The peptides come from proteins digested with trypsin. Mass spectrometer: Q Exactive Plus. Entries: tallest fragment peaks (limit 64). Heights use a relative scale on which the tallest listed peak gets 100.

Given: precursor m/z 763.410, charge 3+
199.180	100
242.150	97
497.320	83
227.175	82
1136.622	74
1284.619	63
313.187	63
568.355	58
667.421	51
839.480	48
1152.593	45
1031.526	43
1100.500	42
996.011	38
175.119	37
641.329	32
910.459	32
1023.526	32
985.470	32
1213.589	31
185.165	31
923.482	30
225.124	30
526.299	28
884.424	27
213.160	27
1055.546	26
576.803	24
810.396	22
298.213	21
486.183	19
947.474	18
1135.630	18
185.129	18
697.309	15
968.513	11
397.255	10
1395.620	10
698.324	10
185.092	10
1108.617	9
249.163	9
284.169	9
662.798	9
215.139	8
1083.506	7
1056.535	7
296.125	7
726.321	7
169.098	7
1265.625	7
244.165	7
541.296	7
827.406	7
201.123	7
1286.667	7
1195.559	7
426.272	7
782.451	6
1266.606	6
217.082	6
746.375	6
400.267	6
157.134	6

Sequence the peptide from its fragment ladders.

Precursor neutral mass is 2287.208 Da (m/z 763.410, charge state 3+).

y ions in order from the C-terminus, measured from water plus a proton (19.018):
y1 175.119: +156.101 = R
y3 400.267: +225.148 = a mass that would fit K + P
y4 497.320: +97.053 = P
y5 568.355: +71.035 = A
y6 667.421: +99.066 = V
y7 782.451: +115.030 = D
y8 839.480: +57.029 = G
y9 968.513: +129.033 = E
y10 1055.546: +87.033 = S
y11 1152.593: +97.047 = P
Last y ion to whole peptide (MH+): 1135.62 = an unassigned stretch

b series read N-terminus first; origin at a proton (1.007):
b2 227.175: +226.168 = a gap consistent with L/I + L/I
b3 298.213: +71.038 = A
b(n) 1023.526: +725.313 = an unassigned stretch
b(n) 1136.622: +113.096 = L/I

What the steps support is [226.168 Da]A[725.313 Da]LPSEGDVAP[225.148 Da]R; they leave the rest open. Any L could be I.

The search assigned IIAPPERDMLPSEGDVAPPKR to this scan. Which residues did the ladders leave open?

226.168 = II (calculated 226.168)
725.313 = PPERDM (calculated 725.317)
225.148 = PK (calculated 225.148)
Calculated mass 2287.199 Da; observed 2287.208 Da.

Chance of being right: 99%
Fragment annotation: 157.134 -> internal-IA-CO, 169.098 -> internal-AP, 175.119 -> y1, 185.092 -> internal-PS, 185.129 -> internal-IA, 199.180 -> a2, 217.082 -> internal-SE, 227.175 -> b2, 249.163 -> y4^2, 298.213 -> b3, 400.267 -> y3, 486.183 -> internal-PSEGD, 497.320 -> y4, 568.355 -> y5, 576.803 -> y11^2, 667.421 -> y6, 726.321 -> internal-PPERDM, 782.451 -> y7, 839.480 -> y8, 947.474 -> y17^2, 968.513 -> y9, 996.011 -> y18^2, 1023.526 -> b9, 1031.526 -> y19^2, 1055.546 -> y10, 1108.617 -> a10, 1136.622 -> b10, 1152.593 -> y11